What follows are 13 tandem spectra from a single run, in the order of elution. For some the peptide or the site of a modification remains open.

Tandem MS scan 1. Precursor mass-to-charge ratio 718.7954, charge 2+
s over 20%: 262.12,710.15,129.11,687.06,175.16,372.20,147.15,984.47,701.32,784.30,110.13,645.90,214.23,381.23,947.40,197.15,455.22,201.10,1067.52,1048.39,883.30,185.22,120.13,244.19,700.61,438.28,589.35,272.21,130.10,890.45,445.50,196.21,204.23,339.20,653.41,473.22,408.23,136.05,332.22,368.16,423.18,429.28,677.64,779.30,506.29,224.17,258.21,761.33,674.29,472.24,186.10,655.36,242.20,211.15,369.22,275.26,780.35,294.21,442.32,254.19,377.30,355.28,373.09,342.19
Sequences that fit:
1. QLM(ox)TYMM(ox)EDSR [90%]
2. QLM(ox)TYM(ox)MEDSR [10%]
What each peak is for the first candidate: {"y2": 262.12, "precursor-H2O++": 710.15, "y1": 175.16, "b3-NH3": 372.20, "y6": 784.30, "a2": 214.23, "y7": 947.40, "y8": 1048.39, "b5 or y5": 653.41, "b4-NH3": 473.22, "imm(Y)": 136.05, "y4": 506.29, "b2-H2O": 224.17, "b4-H2O": 472.24, "b2": 242.20, "y3": 377.30}

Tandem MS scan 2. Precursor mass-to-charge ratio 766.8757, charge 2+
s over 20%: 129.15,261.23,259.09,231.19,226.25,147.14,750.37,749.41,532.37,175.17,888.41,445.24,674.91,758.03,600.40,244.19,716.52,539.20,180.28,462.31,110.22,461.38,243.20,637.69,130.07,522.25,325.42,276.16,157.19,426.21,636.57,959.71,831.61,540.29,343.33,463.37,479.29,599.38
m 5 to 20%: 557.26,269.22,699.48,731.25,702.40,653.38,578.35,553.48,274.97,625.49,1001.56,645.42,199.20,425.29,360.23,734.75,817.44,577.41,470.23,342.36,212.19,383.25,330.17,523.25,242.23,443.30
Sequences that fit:
1. DEAEEKDAIATVNK [99%]
What each peak is: {"y1-H2O": 129.15, "y2": 261.23, "y1": 147.14, "y5": 532.37, "b8": 888.41, "b4": 445.24, "precursor-H2O++": 758.03, "y2-NH3": 244.19, "y7": 716.52, "y4": 461.38, "y2-H2O": 243.20, "y9": 959.71, "y8": 831.61, "y7-NH3": 699.48, "b6": 702.40, "b9": 1001.56, "y6": 645.42, "y3": 360.23, "b7": 817.44, "y3-H2O": 342.36, "y4-H2O": 443.30}

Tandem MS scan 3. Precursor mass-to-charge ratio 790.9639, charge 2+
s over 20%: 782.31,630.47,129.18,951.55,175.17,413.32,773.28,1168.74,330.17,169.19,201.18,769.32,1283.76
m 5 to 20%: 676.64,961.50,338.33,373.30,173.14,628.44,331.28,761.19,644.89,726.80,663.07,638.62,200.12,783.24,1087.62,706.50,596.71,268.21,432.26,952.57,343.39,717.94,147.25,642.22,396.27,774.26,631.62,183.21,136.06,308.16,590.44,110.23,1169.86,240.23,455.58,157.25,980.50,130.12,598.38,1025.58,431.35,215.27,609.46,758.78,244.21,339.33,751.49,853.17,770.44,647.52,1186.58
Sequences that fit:
1. KQRPVNLDLQTIR [99%]
What each peak is: {"precursor-H2O++": 782.31, "y5": 630.47, "b8": 951.55, "y1": 175.17, "b3": 413.32, "y10": 1168.74, "y6++": 373.30, "y11++": 663.07, "b6-NH3": 706.50, "b8 M+1": 952.57, "b3-NH3": 396.27, "y5 M+1": 631.62, "y10 M+1": 1169.86, "b2-NH3": 240.23, "y1-H2O": 157.25, "b5": 609.46, "b11++": 647.52}

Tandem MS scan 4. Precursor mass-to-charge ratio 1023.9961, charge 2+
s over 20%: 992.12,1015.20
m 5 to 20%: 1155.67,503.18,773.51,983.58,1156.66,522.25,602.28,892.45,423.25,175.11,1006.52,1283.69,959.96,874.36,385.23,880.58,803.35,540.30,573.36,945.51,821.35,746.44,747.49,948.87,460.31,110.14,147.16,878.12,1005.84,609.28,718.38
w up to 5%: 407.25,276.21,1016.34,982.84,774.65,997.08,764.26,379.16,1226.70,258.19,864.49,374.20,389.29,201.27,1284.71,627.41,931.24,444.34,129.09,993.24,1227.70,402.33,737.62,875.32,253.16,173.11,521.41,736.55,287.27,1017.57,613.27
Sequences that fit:
1. EGTHDSHGAPLGDAEIALTR [99%]
What each peak is: {"precursor-H2O++": 1015.20, "y11": 1155.67, "y7": 773.51, "y11 M+1": 1156.66, "b5-H2O": 522.25, "b9": 892.45, "y1": 175.11, "y13": 1283.69, "y19++": 959.96, "b9-H2O": 874.36, "y17++": 880.58, "b8-H2O": 803.35, "b5": 540.30, "y5": 573.36, "y9": 945.51, "b8": 821.35, "b7-H2O": 746.44, "y4": 460.31, "imm(H)": 110.14, "b6-H2O": 609.28, "b4-H2O": 407.25, "y2": 276.21, "y7 M+1": 774.65, "b7": 764.26, "y12": 1226.70, "y2-H2O": 258.19, "a9": 864.49, "y3": 389.29, "y13 M+1": 1284.71, "y12 M+1": 1227.70}

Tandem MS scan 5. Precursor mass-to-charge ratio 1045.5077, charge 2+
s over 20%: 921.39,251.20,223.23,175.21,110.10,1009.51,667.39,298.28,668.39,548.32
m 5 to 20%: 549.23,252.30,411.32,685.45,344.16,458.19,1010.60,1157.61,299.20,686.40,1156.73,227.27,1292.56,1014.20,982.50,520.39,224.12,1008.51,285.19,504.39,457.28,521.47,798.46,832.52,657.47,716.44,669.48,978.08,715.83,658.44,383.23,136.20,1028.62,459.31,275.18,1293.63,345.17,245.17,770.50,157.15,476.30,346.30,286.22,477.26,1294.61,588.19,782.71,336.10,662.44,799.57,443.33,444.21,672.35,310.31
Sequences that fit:
1. HLPEAIHHFPEDYITDR [99%]
What each peak is: {"b2": 251.20, "a2": 223.23, "y1": 175.21, "y5": 667.39, "b5": 548.32, "y10": 1292.56, "a5": 520.39, "y8": 1008.51, "y4": 504.39, "b7": 798.46, "imm(Y)": 136.20, "y10 M+1": 1293.63, "a7": 770.50, "y1-H2O": 157.15, "b4": 477.26}

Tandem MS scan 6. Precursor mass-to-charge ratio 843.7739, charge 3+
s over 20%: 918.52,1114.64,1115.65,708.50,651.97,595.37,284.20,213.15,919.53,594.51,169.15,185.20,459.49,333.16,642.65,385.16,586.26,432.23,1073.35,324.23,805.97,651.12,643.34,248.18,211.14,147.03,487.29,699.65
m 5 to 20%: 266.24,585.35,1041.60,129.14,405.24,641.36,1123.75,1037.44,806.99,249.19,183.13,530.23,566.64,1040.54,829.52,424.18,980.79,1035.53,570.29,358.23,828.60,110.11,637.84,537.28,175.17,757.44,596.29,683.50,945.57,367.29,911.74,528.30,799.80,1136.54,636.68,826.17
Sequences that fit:
1. DPATGQAHTAHTNLPVPLIYVGEK [99%]
What each peak is: {"y8": 918.52, "y10": 1114.64, "y10 M+1": 1115.65, "b14++ or y6": 708.50, "b13++": 651.97, "y5": 595.37, "b3": 284.20, "b2": 213.15, "y8 M+1": 919.53, "b12++": 594.51, "a2": 185.20, "y3": 333.16, "b4": 385.16, "y4": 432.23, "y20++": 1073.35, "y1": 147.03, "y1-H2O": 129.14, "b7": 641.36, "y21++": 1123.75, "b20-H2O++": 1040.54, "b5-H2O": 424.18, "y18++": 980.79, "b6": 570.29, "imm(H)": 110.11, "y5 M+1": 596.29, "b18++": 911.74, "y15++": 826.17}

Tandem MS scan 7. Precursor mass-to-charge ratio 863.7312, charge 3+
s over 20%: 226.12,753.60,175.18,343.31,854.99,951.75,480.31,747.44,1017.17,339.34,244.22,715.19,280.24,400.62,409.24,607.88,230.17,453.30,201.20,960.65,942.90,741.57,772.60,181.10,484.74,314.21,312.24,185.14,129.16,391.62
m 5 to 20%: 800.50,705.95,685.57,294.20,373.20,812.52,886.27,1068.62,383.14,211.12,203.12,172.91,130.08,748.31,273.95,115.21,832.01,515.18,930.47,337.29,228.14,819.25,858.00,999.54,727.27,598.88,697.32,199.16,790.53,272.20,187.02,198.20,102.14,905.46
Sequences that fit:
1. DSEPQINFDDVDLDADDRRPTR [90%]
What each peak is: {"y19+++": 753.60, "y1": 175.18, "y5++": 343.31, "y17++": 1017.17, "y12++ or y18-H2O+++": 715.19, "y10++": 607.88, "y16++": 960.65, "y13++": 772.60, "b2-H2O": 185.14, "y6": 800.50, "y5": 685.57, "y3": 373.20, "b2": 203.12, "precursor-H2O+++": 858.00}

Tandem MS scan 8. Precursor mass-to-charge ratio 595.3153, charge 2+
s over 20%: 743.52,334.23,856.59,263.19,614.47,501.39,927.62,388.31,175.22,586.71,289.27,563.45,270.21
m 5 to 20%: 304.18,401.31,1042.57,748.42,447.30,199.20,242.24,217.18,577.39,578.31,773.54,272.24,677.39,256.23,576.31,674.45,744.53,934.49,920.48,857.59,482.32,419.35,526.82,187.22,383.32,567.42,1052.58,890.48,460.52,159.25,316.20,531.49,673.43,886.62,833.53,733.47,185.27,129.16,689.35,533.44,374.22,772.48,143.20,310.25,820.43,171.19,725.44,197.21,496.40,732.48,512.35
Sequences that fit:
1. M(ox)DALELLVNR [99%]
What each peak is: {"y6": 743.52, "b3": 334.23, "y7": 856.59, "b2": 263.19, "y5": 614.47, "y4": 501.39, "y8": 927.62, "y3": 388.31, "y1": 175.22, "y2": 289.27, "y9": 1042.57, "b4": 447.30, "y2-NH3": 272.24, "b5": 576.31, "y6 M+1": 744.53, "y7 M+1": 857.59, "a4": 419.35, "b3-H2O": 316.20, "b6": 689.35, "y6-H2O": 725.44}

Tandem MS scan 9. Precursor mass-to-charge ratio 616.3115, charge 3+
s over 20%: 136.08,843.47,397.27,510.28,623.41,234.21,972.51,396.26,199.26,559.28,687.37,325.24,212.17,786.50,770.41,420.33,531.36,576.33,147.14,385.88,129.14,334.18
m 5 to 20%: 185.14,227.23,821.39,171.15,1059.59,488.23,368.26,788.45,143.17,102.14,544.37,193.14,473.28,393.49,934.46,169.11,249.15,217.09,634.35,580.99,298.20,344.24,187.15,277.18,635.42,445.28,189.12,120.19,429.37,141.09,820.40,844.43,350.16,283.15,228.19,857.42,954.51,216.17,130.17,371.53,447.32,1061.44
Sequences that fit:
1. APNLYQTSEGYLLYSK [98%]
What each peak is: {"imm(Y)": 136.08, "y7": 843.47, "y3": 397.27, "y4": 510.28, "y5": 623.41, "y2": 234.21, "y8": 972.51, "b4": 396.26, "y3++": 199.26, "b5": 559.28, "b6": 687.37, "y6": 786.50, "b7-H2O": 770.41, "b10++ or a5": 531.36, "y1": 147.14, "y1-H2O": 129.14, "y9": 1059.59, "a4": 368.26, "b7": 788.45, "b2": 169.11, "y10++": 580.99, "b8-H2O++": 429.37, "a2": 141.09, "y7 M+1": 844.43, "b3": 283.15, "b8-H2O": 857.42, "y2-H2O": 216.17, "b10": 1061.44}

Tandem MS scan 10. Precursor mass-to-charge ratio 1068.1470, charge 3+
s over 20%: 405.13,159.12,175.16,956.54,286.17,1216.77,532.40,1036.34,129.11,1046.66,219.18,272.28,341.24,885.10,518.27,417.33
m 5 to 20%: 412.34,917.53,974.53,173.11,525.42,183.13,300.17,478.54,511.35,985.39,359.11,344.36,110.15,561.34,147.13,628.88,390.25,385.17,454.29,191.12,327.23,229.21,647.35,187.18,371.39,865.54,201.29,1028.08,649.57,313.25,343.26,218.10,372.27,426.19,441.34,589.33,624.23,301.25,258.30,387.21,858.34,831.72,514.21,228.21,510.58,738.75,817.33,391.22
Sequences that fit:
1. M(ox)AWLATQENGDAADHEETPYPLVDDLER [90%]
What each peak is: {"b3": 405.13, "imm(W)": 159.12, "y1": 175.16, "y8": 956.54, "y2-H2O": 286.17, "y10": 1216.77, "y4": 532.40, "b2": 219.18, "b4": 518.27, "y3": 417.33, "imm(H)": 110.15, "a5": 561.34, "a2": 191.12, "y5": 647.35, "b5": 589.33, "b3-H2O": 387.21}

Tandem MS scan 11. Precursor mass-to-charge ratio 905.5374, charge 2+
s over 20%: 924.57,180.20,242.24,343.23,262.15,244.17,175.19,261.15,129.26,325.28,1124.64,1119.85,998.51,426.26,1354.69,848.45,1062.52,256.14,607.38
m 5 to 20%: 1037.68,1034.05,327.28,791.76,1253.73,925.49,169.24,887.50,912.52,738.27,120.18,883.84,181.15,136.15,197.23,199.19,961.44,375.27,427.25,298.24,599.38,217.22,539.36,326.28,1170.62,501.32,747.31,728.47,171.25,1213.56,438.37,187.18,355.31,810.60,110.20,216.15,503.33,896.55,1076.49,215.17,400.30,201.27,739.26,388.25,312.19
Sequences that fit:
1. IQTLTESLPVEVLLVR [99%]
What each peak is: {"y8": 924.57, "b2": 242.24, "b3": 343.23, "y1": 175.19, "b3-H2O": 325.28, "y10": 1124.64, "y12": 1354.69, "y2-H2O": 256.14, "y9": 1037.68, "y11": 1253.73, "y8 M+1": 925.49, "y5": 599.38, "b5-H2O": 539.36, "y6": 728.47, "b4-H2O": 438.37, "precursor-H2O++": 896.55}

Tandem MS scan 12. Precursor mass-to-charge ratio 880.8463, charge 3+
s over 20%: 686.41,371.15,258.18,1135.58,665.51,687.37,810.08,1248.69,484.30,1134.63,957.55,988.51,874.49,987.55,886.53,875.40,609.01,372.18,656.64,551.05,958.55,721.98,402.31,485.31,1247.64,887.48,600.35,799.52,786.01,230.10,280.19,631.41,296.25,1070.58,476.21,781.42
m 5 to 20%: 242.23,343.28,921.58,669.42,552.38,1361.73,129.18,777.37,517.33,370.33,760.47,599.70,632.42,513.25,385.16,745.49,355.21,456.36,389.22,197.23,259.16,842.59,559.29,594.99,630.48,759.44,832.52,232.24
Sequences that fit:
1. QKLPAHM(ox)VPVVLLQLASLPLSANGK [99%]
What each peak is: {"y7": 686.41, "y4-H2O": 371.15, "b12++": 665.51, "y10": 957.55, "y9": 886.53, "b11++": 609.01, "y4-H2O M+1": 372.18, "y13++": 656.64, "y10 M+1": 958.55, "b13++": 721.98, "y9 M+1": 887.48, "y8": 799.52, "b14++": 786.01, "y11": 1070.58, "y5": 476.21, "y8-H2O": 781.42, "b8 or b17++": 921.58, "y7-NH3": 669.42, "b2++ or y1-H2O": 129.18, "b3": 370.33, "y4": 389.22, "b15++": 842.59, "b10++": 559.29}

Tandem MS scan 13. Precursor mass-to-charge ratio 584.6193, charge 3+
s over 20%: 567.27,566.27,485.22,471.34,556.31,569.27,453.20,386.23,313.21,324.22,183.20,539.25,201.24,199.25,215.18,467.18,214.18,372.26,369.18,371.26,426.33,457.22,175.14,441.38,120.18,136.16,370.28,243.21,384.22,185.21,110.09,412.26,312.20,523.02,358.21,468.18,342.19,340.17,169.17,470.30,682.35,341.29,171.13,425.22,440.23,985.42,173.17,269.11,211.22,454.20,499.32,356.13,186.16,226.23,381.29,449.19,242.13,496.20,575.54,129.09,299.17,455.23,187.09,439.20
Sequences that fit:
1. WHGSVTVDSTIQEHR [50%]
2. WHGSVTVDSTLQEHR [50%]
What each peak is for the first candidate: {"b5": 567.27, "b9++": 485.22, "y4": 569.27, "b2": 324.22, "y1": 175.14, "y3": 441.38, "b7++": 384.22, "imm(H)": 110.09, "y2": 312.20, "y5": 682.35, "y8": 985.42, "b3": 381.29}

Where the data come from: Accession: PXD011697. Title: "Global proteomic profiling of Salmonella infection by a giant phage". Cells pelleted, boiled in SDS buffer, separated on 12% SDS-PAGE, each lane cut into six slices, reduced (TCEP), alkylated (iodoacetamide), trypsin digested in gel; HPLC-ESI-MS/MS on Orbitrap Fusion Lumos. Sample conditions: organism: Salmonella enterica serovar Typhimurium; material: cells; medium: M9CA medium with glucose. Cleaved with trypsin. Spectra from Orbitrap Fusion Lumos. Fragment m/z values are accurate only to about 0.5.